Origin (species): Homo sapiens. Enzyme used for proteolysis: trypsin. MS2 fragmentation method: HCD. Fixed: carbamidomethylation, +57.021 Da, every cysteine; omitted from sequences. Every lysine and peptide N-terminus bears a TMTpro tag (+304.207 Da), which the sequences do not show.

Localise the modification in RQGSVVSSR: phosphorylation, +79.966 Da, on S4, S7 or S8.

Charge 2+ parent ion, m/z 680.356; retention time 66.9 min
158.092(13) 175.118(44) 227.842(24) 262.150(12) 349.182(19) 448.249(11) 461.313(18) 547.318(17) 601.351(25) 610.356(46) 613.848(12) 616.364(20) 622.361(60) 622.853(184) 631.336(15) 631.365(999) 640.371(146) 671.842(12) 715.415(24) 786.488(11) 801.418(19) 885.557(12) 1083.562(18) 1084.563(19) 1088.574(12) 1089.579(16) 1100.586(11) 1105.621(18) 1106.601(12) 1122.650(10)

The modification is on S4: RQGS[Phospho]VVSSR. Evidence: y3 at 349.182, y4 at 448.249 and y5 at 547.318. Fits S4. Does not fit S7. y2 at 262.150, y3 at 349.182 and y5 at 547.318 can be explained by S4 but not by S8.

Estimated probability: 99%
Interpreted peaks: 158.092 [y1-NH3] | 175.118 [y1] | 262.150 [y2] | 349.182 [y3] | 448.249 [y4] | 461.313 [b1] | 547.318 [y5] | 631.365 [precursor-H3PO4^2] | 671.842 [precursor-NH3^2] | 715.415 [b4-H3PO4] | 801.418 [y8-H3PO4]